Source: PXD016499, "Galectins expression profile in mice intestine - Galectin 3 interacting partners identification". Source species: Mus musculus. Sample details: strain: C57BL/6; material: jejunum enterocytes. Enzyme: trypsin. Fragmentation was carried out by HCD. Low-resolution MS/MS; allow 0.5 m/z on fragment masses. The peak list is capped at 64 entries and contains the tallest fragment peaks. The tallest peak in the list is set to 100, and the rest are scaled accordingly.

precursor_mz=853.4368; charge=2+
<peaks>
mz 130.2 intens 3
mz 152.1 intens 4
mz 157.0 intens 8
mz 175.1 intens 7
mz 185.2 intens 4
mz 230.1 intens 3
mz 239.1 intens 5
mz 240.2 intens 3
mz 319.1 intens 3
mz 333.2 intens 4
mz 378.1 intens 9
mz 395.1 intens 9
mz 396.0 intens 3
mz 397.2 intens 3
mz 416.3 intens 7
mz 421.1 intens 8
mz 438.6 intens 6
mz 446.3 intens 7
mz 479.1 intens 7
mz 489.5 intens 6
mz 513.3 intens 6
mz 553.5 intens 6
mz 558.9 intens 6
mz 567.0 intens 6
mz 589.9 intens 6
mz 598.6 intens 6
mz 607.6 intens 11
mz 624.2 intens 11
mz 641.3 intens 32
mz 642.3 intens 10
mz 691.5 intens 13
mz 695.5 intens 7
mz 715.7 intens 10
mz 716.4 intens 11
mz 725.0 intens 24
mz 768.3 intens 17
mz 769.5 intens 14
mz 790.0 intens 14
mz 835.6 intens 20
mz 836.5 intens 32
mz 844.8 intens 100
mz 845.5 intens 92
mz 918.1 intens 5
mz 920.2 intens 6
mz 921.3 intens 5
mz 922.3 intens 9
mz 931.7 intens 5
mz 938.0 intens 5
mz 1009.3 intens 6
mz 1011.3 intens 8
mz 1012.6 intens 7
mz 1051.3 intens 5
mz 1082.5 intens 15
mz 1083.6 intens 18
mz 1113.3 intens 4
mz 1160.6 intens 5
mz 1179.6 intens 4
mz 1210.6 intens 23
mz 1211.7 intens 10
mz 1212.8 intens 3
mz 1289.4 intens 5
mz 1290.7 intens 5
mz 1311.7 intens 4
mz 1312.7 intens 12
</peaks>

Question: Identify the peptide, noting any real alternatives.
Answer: QEHTKAQDGLYFLR
Reliability: 99%

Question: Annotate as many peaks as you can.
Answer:
y1-H2O: 157.0
y1: 175.1
a2: 230.1
b3-NH3: 378.1
b3: 395.1
b3 M+1: 396.0
b4-NH3: 479.1
b5: 624.2
y12-H2O²⁺: 715.7
y12²⁺: 725.0
y6: 768.3
parent-H2O²⁺: 844.8
y8: 1011.3
y9: 1082.5
y10: 1210.6
y10 M+1: 1211.7
y11: 1311.7

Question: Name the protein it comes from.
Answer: Intelectin-1a (Itln1, O88310), residues 46 to 59.

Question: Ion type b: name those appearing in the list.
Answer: b3 and b5.